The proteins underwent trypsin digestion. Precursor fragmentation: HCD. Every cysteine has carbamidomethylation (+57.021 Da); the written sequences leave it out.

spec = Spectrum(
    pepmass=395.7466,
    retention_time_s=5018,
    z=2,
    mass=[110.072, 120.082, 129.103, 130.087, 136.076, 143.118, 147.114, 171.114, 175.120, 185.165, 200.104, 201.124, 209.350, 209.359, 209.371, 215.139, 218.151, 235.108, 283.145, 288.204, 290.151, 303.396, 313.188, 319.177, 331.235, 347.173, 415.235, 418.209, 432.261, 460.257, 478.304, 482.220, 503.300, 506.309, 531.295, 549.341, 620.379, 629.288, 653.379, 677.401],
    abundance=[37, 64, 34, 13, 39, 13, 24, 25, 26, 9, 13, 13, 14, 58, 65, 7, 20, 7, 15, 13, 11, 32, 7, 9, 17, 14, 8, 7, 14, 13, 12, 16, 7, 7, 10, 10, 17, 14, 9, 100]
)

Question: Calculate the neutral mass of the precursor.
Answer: By the relation M = (m/z − 1.00728) × 2, M is 789.479 Da.

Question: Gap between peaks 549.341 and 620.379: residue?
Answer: Taking the difference yields 71.038, in agreement with alanine (A), residue mass 71.037.

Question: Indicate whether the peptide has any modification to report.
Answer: None to report.

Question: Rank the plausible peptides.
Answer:
1. IGAAFLAK | confident, 99%

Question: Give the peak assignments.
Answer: 677.401: y(7) | 120.082: imm. F | 129.103: y(1)-18 | 171.114: b(2) | 147.114: y(1) | 218.151: y(2) | 620.379: y(6) | 331.235: y(3) | 347.173: internal GAAF | 432.261: a(5) | 130.087: y(1)-17 | 200.104: internal GAA | 201.124: y(2)-17 | 460.257: b(5) | 143.118: a(2) | 478.304: y(4) | 290.151: internal AAF | 549.341: y(5) | 313.188: b(4)

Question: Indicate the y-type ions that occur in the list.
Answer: y1, y2, y3, y4, y5, y6 and y7.

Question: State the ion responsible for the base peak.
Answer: m/z 677.401 represents y(7), namely the last 7 residues (GAAFLAK), charge 1+.